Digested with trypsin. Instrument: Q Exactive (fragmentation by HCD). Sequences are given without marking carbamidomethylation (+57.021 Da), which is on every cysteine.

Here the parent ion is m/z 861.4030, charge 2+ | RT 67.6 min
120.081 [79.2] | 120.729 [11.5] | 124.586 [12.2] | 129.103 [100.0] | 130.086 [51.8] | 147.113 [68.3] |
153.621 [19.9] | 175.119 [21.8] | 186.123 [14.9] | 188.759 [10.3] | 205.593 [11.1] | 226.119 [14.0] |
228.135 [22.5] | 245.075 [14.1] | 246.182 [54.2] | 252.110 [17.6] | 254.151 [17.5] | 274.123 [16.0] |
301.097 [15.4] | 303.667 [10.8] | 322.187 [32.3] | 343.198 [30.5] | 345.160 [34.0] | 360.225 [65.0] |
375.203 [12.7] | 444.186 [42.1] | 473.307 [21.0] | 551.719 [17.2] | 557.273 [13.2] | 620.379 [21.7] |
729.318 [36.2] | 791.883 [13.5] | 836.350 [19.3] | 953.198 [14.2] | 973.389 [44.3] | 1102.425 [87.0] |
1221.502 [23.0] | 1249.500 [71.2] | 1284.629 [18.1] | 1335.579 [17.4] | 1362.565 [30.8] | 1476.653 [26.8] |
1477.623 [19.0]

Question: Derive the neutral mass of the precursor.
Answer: The expression (m/z − 1.00728) × 2 evaluates to 1720.791 Da.

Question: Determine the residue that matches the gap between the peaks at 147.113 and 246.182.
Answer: The two peaks differ by 99.069; this matches valine (V), residue mass 99.068.

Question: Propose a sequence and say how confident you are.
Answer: GRDDLGDEDEFINVK [99%]

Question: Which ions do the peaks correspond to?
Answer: 120.081 [imm F] | 129.103 [y1-H2O] | 130.086 [y1-NH3] | 147.113 [y1] | 228.135 [internal-IN] | 246.182 [y2] | 343.198 [y3-NH3] | 360.225 [y3] | 375.203 [internal-FIN] | 444.186 [b4] | 473.307 [y4] | 551.719 [b10²⁺] | 557.273 [b5] | 620.379 [y5] | 729.318 [b7] | 973.389 [b9] | 1102.425 [b10] | 1221.502 [a11] | 1249.500 [b11]

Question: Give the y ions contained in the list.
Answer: y1, y2, y3, y4 and y5.

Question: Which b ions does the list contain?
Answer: b4, b5, b7, b9, b10 and b11.

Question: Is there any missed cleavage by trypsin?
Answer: Cleavage was missed after R2, for a total of 1.